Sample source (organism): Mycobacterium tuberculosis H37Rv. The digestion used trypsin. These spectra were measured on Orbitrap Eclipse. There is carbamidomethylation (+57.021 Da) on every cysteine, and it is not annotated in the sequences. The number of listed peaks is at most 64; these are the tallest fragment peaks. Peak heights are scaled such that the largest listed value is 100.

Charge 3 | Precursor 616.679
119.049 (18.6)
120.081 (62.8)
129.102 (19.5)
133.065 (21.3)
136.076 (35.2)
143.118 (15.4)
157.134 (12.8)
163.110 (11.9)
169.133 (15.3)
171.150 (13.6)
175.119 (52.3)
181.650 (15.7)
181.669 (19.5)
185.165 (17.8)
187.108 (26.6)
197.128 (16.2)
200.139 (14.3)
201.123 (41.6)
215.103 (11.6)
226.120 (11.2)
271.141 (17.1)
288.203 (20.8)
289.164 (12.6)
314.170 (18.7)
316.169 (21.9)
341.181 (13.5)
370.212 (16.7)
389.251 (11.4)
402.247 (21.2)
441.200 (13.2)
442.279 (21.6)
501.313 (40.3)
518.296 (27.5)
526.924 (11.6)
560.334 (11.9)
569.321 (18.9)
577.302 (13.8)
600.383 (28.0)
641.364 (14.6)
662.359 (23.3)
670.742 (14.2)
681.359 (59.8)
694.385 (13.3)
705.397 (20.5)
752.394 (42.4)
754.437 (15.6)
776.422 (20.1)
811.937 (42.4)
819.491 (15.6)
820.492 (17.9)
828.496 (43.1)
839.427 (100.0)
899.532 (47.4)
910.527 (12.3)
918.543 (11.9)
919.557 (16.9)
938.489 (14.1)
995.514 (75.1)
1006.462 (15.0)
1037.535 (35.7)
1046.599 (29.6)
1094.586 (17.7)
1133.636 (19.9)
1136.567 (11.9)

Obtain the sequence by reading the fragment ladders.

Precursor at m/z 616.679 and 3+, hence neutral mass 1847.015 Da.

Beginning at water plus a proton (19.018), read the y ions from the C-terminus:
y1 175.119: +156.101 = R
y2 288.203: +113.084 = L/I
y3 389.251: +101.048 = T
y4 518.296: +129.045 = E
y5 681.359: +163.063 = Y
y6 752.394: +71.035 = A
y7 839.427: +87.033 = S
y8 938.489: +99.062 = V
y9 995.514: +57.025 = G
y10 1094.586: +99.072 = V
Between the last y ion and the whole peptide (MH+): 753.44 = a gap that this step does not resolve

b-ion series, N-terminus onward, starting at 1.007 (a proton):
b 271.141: +270.134 = a gap that could be N + R
b 370.212: +99.071 = V
b 641.364: +271.152 = a gap that this step does not resolve
b 754.437: +113.073 = L/I
b 910.527: +156.090 = a gap that could be R, or G + V

That gives {270.134}V{271.152}LVGVSAYETLR; these steps do not settle the rest. L = Leu or Ile.

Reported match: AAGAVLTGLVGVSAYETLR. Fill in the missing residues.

270.134 Da is AAGA, whose residues add up to 270.133.
271.152 Da is LTG, whose residues add up to 271.153.
Peptide mass: 1847.015 Da (calculated).

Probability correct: 99%
Peak annotations: 136.08 -> Y immonium, 175.12 -> y1, 271.14 -> b4, 288.20 -> y2, 341.18 -> y5^2, 370.21 -> b5, 389.25 -> y3, 518.30 -> y4, 569.32 -> y17^3, 641.36 -> b8, 681.36 -> y5, 752.39 -> y6, 754.44 -> b9, 839.43 -> y7, 910.53 -> b11, 938.49 -> y8, 995.51 -> y9, 1094.59 -> y10